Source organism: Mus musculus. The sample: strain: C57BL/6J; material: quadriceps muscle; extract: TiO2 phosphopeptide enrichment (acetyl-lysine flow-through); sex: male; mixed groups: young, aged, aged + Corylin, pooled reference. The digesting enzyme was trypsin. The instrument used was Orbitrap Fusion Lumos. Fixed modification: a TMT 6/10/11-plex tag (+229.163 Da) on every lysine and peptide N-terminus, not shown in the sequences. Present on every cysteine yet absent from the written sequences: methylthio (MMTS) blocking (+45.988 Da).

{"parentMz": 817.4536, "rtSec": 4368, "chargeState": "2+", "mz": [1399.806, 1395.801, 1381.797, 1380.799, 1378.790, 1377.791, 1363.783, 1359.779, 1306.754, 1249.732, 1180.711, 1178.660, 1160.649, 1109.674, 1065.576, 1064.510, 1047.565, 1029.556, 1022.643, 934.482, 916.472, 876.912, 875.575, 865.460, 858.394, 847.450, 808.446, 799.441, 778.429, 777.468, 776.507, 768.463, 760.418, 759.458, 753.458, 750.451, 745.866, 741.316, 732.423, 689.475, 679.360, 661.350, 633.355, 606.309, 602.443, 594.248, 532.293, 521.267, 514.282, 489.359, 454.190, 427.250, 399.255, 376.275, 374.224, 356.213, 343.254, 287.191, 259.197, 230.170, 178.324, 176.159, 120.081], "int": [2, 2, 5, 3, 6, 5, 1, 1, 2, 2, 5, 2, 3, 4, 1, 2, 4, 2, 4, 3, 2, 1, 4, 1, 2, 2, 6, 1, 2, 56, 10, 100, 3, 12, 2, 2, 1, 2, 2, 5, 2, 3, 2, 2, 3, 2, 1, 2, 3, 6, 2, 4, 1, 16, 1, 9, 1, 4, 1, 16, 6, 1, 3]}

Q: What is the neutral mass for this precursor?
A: Taking the proton mass 1.00728 off the m/z and then multiplying by 2 gives 1632.893 Da.

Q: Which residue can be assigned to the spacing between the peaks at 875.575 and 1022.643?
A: gap=147.068; residue=phenylalanine (F); residue mass=147.068

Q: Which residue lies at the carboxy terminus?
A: Residue: lysine (K).

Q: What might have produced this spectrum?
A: GS(ph)ASFVSSLLK
Reliability: confident, 99%

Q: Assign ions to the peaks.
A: immonium F at 120.081, whole tag at 230.170, a1 at 259.197, b1 at 287.191, b2-H3PO4 at 356.213, y1 at 376.275, b3-H3PO4 at 427.250, b2 at 454.190, y2 at 489.359, b4-H3PO4 at 514.282, b4-H2O at 594.248, y3 at 602.443, b5-H3PO4 at 661.350, y4 at 689.475, b5-H2O at 741.316, b6-H3PO4 at 760.418, precursor-H3PO4^2+ at 768.463, y5 at 776.507, precursor-H2O^2+ at 808.446, b7-H3PO4 at 847.450, b6 at 858.394, y6 at 875.575, b8-H3PO4 at 934.482, y7 at 1022.643, b9-H3PO4 at 1047.565, y8 at 1109.674, b10-H3PO4 at 1160.649, y9 at 1180.711, y10-H3PO4 at 1249.732

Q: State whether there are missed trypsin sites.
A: None.

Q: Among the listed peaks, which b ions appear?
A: b1, b2 and b6.

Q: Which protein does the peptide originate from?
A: CDKN2A-interacting protein (Cdkn2aip, Q8BI72), residues 233 to 243.

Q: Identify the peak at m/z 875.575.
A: You are looking at y6 at m/z 875.575, which corresponds to the last 6 residues (VSSLLK), charge 1+.